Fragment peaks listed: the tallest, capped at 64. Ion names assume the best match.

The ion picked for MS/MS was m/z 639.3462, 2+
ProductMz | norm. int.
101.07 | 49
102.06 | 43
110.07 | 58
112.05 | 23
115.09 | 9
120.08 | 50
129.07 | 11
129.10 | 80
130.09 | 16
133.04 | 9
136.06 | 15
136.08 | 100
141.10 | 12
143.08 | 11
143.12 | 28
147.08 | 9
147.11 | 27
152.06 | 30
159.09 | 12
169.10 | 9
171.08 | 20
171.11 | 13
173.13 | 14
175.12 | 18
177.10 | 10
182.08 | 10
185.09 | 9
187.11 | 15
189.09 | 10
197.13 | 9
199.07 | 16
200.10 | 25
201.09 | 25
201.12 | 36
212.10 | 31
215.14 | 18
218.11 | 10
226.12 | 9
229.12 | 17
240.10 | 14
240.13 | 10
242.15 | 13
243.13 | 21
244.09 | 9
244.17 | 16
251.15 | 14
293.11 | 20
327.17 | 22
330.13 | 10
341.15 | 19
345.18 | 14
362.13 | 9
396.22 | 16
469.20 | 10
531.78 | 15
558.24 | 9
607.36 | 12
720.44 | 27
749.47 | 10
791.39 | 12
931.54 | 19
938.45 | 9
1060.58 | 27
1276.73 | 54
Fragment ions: 218.11: y2, 607.36: b5, 720.44: b6, 931.54: b8, 1060.58: b9, 200.10: y2-H2O, 201.09: y2-NH3, 330.13: y3-NH3, 101.07: immonium Q, 102.06: immonium E, 110.07: immonium H
First choice: KIHIDLPNEQA
Reliability: 0.80
Other possibilities: something else (0.20)
Precursor neutral mass: 1276.678 Da

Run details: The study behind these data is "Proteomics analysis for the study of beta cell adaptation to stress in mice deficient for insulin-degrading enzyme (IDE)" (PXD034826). The biological material was derived from Mus musculus. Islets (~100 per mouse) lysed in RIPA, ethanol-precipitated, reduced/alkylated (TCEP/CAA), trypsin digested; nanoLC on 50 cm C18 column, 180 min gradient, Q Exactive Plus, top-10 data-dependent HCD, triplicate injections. Conditions of this sample: strain: NOD; material: pancreatic islets. Protease: trypsin. The software merged each recognised isotope cluster into one peak at charge 1.